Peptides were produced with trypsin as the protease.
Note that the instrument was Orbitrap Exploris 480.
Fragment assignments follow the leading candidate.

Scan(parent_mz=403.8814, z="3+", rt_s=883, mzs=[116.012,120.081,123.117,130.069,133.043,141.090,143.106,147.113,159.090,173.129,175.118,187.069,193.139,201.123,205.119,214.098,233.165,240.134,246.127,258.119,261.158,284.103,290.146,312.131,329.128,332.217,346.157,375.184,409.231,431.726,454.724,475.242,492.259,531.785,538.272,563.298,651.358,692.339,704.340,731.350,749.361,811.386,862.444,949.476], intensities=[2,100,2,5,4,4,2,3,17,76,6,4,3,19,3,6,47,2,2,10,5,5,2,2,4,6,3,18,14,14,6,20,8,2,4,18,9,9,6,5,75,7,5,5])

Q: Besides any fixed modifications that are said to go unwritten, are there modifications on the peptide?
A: Yes. To report: carbamidomethylation on C8 and carbamidomethylation on K9.

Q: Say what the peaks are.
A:
  147.113 y1
  492.259 y3
  563.298 y4
  692.339 y5
  749.361 y6
  375.184 y6^2
  862.444 y7
  431.726 y7^2
  949.476 y8
  475.242 y8^2
  531.785 y9^2
  261.158 b2
  731.350 y6-H2O
  233.165 a2
  173.129 internal IS-CO
  201.123 internal IS
  346.157 internal C[Carbamidomethyl]K[Carbamidomethyl]
  120.081 immonium F
  133.043 immonium C(cam)

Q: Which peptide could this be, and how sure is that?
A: FISLGEAC[Carbamidomethyl]K[Carbamidomethyl]K
Est. probability: 90%
Not ruled out: -

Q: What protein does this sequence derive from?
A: Complement C3 (C3, P01024), residues 713 to 722.

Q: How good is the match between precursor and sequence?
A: Calc. m/z 403.8814, error 0.0 ppm.

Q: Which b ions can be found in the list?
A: b2.

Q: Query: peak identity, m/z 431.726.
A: m/z 431.726 is assigned as y7^2, that is, the last 7 residues (LGEACKK), charge 2+.